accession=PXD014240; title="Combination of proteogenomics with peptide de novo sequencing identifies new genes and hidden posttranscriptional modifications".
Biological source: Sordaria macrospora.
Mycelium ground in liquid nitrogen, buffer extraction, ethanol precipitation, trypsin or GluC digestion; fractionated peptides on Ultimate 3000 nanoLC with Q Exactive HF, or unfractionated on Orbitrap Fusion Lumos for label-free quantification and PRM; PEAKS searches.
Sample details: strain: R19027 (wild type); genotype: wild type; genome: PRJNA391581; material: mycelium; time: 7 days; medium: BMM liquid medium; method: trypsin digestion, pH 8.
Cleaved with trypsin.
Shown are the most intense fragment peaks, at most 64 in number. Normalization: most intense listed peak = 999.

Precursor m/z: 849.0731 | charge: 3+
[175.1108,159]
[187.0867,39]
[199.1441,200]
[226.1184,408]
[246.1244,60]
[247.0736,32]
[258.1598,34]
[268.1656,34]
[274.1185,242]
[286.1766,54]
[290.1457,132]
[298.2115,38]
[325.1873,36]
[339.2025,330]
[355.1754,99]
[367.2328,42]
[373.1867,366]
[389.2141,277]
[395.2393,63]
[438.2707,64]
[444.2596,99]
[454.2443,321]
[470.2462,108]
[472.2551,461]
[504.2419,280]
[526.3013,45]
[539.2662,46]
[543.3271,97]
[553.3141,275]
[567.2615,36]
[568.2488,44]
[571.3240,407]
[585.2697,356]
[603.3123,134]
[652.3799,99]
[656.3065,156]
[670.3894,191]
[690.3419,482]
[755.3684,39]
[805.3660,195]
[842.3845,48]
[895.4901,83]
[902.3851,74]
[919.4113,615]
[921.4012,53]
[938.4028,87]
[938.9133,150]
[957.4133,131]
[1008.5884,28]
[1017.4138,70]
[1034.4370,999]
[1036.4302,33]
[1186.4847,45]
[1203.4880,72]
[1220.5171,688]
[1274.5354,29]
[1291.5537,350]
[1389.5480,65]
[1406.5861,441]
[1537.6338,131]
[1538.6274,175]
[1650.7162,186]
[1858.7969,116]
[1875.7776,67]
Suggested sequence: VVSWVVPQLMDAWDNDSVDVDR
Match confidence: very strong
Next best: none
Molecular formula: C112H169N29O37S
Calculated mass: 2544.1955 Da
Mass error: +0.8 ppm
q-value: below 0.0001
Protein match: Uncharacterized protein (SMACR_02856, A0A8S8ZPR3)
Position in protein: 481-502
Protein's organism: Sordaria macrospora
Measured neutral mass: 2544.197 Da
Order not fixed by the main ion series: P7-Q8, D21-R22
Peak annotations:
ion	m/z
b2	199.1441
internal PQ	226.1184
internal SW-CO	246.1244
internal MD	247.0736
b3-H2O	268.1656
internal SW	274.1185
b3	286.1766
y2	290.1457
internal VPQ	325.1873
internal PQL	339.2025
internal VSW-H2O	355.1754
internal VSW	373.1867
y3	389.2141
internal VPQL	438.2707
a4	444.2596
b4-H2O	454.2443
internal PQLM	470.2462
b4	472.2551
y4	504.2419
a5	543.3271
b5-H2O	553.3141
b5	571.3240
internal PQLMD	585.2697
y5	603.3123
b6-H2O	652.3799
internal PQLMDA	656.3065
b6	670.3894
y6	690.3419
y7	805.3660
y8-NH3	902.3851
y8	919.4113
b9	1008.5884
y9-NH3	1017.4138
y9	1034.4370
y10-NH3	1203.4880
y10	1220.5171
y11-NH3	1274.5354
y11	1291.5537
y12-NH3	1389.5480
y12	1406.5861
y13	1537.6338
y13 M+1	1538.6274
y14	1650.7162
y16-NH3	1858.7969